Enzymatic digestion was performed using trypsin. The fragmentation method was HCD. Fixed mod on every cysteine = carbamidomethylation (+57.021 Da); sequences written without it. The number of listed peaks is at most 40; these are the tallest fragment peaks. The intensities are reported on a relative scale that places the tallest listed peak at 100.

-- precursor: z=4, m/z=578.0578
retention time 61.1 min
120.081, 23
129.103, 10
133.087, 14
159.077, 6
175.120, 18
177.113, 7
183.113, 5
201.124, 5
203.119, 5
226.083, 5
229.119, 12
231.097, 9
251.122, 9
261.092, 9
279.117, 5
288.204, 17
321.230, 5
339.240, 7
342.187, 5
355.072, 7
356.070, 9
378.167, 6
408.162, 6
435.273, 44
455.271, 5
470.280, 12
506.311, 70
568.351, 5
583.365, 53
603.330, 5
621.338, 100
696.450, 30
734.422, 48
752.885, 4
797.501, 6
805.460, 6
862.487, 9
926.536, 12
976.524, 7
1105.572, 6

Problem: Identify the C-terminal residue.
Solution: It is arginine (R).

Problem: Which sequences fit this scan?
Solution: KPIMIITEFMENGALDAFLR
Probability correct: 0.99

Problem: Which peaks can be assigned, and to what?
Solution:
621.338  y5+
506.311  y4+
583.365  b5+
734.422  y6+
435.273  y3+
696.450  b6+
120.081  immonium F
175.120  y1+
288.204  y2+
470.280  b4+
229.119  int(LD)
926.536  b8+
261.092  int(ME)
251.122  int(FM-CO)
862.487  y8+
231.097  int(TE)
339.240  b3+
976.524  y9+
805.460  y7+
378.167  int(TEF)
797.501  b7+
408.162  int(EFM)
1105.572  y10+
342.187  int(PIM)
201.124  int(LD-CO)
279.117  int(FM)
455.271  int(PIMI)
568.351  int(PIMII)
321.230  b3-H2O+
603.330  y5-H2O+
752.885  b13++

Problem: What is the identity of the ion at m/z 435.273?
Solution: At m/z 435.273: y3+, corresponding to the last 3 residues (FLR), charge 1+.

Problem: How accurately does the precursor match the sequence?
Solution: Theory gives m/z 578.0563; the error is then +2.7 ppm.

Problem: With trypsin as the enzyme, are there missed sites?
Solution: None were missed.